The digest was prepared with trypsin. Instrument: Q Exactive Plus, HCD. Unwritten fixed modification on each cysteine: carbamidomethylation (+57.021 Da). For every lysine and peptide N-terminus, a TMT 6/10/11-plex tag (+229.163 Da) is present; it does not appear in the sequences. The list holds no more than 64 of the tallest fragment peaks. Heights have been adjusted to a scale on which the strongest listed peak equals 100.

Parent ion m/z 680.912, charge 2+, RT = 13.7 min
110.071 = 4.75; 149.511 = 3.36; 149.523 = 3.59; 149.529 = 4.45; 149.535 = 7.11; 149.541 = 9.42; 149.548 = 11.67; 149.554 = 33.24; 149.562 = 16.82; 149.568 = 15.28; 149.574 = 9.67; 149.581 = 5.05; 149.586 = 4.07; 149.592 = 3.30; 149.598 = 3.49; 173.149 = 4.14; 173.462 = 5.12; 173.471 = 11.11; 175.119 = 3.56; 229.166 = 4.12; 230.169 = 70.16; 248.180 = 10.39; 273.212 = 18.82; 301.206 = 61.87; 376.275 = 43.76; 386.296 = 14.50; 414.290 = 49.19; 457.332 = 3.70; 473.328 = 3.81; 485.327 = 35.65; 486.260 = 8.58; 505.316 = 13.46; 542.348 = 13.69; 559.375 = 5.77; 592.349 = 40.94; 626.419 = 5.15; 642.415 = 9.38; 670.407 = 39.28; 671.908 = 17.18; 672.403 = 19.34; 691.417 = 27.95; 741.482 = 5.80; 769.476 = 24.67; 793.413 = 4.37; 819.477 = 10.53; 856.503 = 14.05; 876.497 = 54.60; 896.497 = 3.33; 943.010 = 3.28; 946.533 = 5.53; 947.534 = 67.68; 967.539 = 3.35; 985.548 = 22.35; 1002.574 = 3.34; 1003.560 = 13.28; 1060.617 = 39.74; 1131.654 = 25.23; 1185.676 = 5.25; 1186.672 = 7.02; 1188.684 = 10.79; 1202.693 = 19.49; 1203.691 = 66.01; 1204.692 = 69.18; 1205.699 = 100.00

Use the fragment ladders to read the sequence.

The uncharged mass of the precursor at m/z 680.912 (2+) is 1359.809 Da.

y-ion ladder, read starting at the C-terminus, from H2O plus a proton (19.018):
y1 376.275: +357.257 = K(+229.16)
y2 505.316: +129.041 = E
y3 592.349: +87.033 = S
y4 691.417: +99.068 = V
y5 819.477: +128.060 = Q
y6 876.497: +57.020 = G
y7 947.534: +71.037 = A
y8 1060.617: +113.083 = L/I
Intact peptide (MH+) less the final y ion: 300.20 = A with the terminal +229.16

Reading from the N-terminal end, the b series starts at a proton (1.007):
b1 301.206: +300.199 = A with the terminal +229.16
b2 414.290: +113.084 = L/I
b3 485.327: +71.037 = A
b4 542.348: +57.021 = G
b5 670.407: +128.059 = Q
b6 769.476: +99.069 = V
b7 856.503: +87.027 = S
b8 985.548: +129.045 = E
The last b ion falls 357.26 short of MH+ minus water, which corresponds to K(+229.16)

This spectrum was matched to AIAGQVSEK, which has a computed mass of 1359.813 Da. The ladders do not distinguish L from I.

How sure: confident
Marked peaks: 230.169 [whole tag] | 273.212 [a1] | 301.206 [b1] | 376.275 [y1] | 386.296 [a2] | 414.290 [b2] | 457.332 [a3] | 485.327 [b3] | 505.316 [y2] | 542.348 [b4] | 592.349 [y3] | 642.415 [a5] | 670.407 [b5] | 671.908 [prec-H2O++] | 672.403 [prec-NH3++] | 691.417 [y4] | 741.482 [a6] | 769.476 [b6] | 819.477 [y5] | 856.503 [b7] | 876.497 [y6] | 947.534 [y7] | 967.539 [b8-H2O] | 985.548 [b8] | 1060.617 [y8]